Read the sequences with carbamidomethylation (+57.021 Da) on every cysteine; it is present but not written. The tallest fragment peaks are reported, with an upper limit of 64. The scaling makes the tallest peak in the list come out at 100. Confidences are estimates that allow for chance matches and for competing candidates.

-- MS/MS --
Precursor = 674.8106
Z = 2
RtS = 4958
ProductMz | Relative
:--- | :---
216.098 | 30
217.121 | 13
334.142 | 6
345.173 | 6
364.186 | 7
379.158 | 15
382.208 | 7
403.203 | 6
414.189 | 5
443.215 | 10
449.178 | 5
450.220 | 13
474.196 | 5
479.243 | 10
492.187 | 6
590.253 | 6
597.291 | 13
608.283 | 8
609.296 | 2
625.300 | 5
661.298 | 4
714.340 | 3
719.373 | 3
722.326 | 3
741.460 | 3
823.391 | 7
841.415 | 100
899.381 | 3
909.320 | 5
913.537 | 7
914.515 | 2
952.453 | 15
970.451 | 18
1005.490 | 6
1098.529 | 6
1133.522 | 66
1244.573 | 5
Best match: SQYEPFFSESK
Reliability: 0.99
Mods: none | Chemical formula: C62H85N13O21 | Calculated mass: 1347.5983 Da | Precursor error: +6.2 ppm | Matched intensity: 69% | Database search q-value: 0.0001 | Residues whose order the peaks leave open: S1-Q2, P5-F6, S8-K11
Labelled peaks:
m/z 450.22: y(4)
m/z 597.29: y(5) +F
m/z 841.42: y(7) +PF
m/z 970.45: y(8) +E
m/z 1133.52: y(9) +Y
m/z 216.10: b(2) +SQ
m/z 379.16: b(3) +Y
m/z 899.38: b(7)
m/z 217.12: y(2)-NH3
m/z 345.17: y(3)-H2O
m/z 823.39: y(7)-H2O
m/z 952.45: y(8)-H2O

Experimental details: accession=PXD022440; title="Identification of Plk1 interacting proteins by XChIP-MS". The analysed material came from Xenopus laevis. Sample details: material: chromatin immunoprecipitate from sperm nuclei replicated in egg extract; extract: formaldehyde cross-linked chromatin immunoprecipitation, in-gel tryptic digest. enzyme=trypsin. Instrument used: TripleTOF 4600.